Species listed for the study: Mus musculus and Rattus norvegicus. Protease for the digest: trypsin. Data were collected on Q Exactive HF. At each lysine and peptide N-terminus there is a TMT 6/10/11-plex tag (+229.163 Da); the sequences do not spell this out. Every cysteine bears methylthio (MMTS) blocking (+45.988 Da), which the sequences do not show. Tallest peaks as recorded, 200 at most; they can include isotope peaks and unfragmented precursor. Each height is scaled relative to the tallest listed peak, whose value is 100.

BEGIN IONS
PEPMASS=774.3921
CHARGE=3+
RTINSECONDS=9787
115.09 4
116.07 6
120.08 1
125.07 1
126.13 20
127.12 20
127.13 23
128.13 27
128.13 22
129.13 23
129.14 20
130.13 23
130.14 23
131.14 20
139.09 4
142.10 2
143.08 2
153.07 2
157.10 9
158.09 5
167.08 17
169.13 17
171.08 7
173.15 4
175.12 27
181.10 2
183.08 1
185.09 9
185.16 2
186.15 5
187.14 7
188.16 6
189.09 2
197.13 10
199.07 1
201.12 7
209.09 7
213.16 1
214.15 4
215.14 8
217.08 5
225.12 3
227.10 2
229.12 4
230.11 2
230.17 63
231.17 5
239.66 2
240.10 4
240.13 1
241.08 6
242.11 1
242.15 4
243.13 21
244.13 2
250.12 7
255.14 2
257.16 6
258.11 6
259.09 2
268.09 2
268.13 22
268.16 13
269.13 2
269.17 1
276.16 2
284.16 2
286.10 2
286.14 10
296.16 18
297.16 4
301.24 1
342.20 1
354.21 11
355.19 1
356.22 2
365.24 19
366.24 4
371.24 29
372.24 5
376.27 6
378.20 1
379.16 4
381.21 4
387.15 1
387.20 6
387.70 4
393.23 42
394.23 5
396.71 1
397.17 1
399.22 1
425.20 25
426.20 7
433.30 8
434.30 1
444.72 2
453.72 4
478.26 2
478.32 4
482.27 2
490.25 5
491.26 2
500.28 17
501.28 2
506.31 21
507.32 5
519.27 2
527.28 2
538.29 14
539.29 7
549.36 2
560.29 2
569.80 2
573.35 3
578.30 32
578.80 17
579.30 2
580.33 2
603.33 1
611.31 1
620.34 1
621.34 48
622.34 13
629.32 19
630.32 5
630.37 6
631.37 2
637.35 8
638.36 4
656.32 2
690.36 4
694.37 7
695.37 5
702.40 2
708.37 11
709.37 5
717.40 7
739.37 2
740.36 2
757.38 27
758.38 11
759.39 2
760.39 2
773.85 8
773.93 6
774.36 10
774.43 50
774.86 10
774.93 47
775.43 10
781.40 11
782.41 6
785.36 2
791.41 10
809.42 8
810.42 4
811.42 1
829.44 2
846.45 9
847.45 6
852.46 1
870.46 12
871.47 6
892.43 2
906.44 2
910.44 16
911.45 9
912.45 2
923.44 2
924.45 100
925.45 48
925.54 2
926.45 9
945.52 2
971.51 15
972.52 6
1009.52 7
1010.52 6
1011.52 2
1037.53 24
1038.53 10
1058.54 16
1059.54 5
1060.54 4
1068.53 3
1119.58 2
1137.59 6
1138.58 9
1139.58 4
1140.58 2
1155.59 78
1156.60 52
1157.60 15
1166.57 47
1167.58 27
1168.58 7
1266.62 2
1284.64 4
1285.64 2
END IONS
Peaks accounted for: 924.45 b6, 1155.59 y10, 230.17 cleaved tag, 1156.60 y10 13C, 621.34 b3, 925.45 b6 13C, 1166.57 b8, 393.23 b1, 578.30 y10^2+, 371.24 y3, 757.38 y6, 1167.58 b8 13C, 175.12 y1, 128.13 reporter, 1037.53 b7, 130.14 reporter, 127.13 reporter, 129.13 reporter, 130.13 reporter, 128.13 reporter, 268.13 int(PST-H2O), 243.13 int(LE), 506.31 b2, 127.12 reporter, 129.14 reporter, 126.13 reporter, 131.14 reporter, 365.24 a1, 629.32 y5, 500.28 y4, 169.13 int(PV-CO), 167.08 int(PS-H2O), 578.80 y10^2+ 13C, 1058.54 y9, 971.51 y8, 1157.60 y10 13C2, 622.34 b3 13C, 870.46 y7, 708.37 b4, 758.38 y6 13C, 354.21 y3-NH3, 197.13 int(PV), 286.14 int(PST), 1038.53 b7 13C, 791.41 b5-H2O, 157.10 int(PS-CO), 185.09 int(PS), 926.45 b6 13C2, 1138.58 a8, 809.42 b5, 215.14 int(TL), 171.08 int(ST-H2O), 201.12 int(ID-CO), 1168.58 b8 13C2, 187.14 int(TL-CO), 209.09 int(EP-H2O), 1137.59 y10-H2O, 257.16 y2-NH3, 972.52 y8 13C, 871.47 y7 13C, 241.08 int(EE-H2O), 258.11 int(QE), 507.32 b2 13C, 630.32 y5 13C, 1059.54 y9 13C, 231.17 cleaved tag 13C, 158.09 y1-NH3, 709.37 b4 13C, 217.08 int(TD), 394.23 b1 13C, 372.24 y3 13C, 478.32 a2, 810.42 b5 13C, 214.15 int(LQ-CO), 1060.54 y9 13C2, 366.24 a1 13C, 1139.58 a8 13C, 690.36 b4-H2O, 242.15 int(LQ), 240.10 int(QE-H2O), 1284.64 y11, 229.12 int(ID), 225.12 int(LE-H2O), 501.28 y4 13C, 656.32 int(PSTLQE), 579.30 y10^2+ 13C2, 189.09 int(ST), 259.09 int(EE), 739.37 y6-H2O, 1266.62 y11-H2O, 482.27 y4-H2O, 906.44 b6-H2O, 227.10 int(EP), 527.28 int(PSTLQ), 740.36 y6-NH3, 1285.64 y11 13C, 759.39 y6 13C2, 230.11 int(QE-CO), 269.13 int(PST-H2O) 13C, 760.39 y6 13C3, 1140.58 a8 13C2, 244.13 int(LE) 13C, 811.42 b5 13C2, 399.22 int(PSTL), 852.46 y7-H2O, 603.33 b3-H2O, 387.15 int(QEE), 199.07 int(TD-H2O), 611.31 y5-H2O
ID: YIDSTDLEPSTLQEEPVR
Conf.: confident
Close rivals: none
PTMs: only the fixed ones
Molecular formula: C98[13C]4H162N23[15N]O37
Calculated mass: 2320.1637 Da
Precursor error: -4.0 ppm
Explained intensity: 74%
Backbone bonds with an ion: 16 of 17
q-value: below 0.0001
Residues the ladder does not order: P16-V17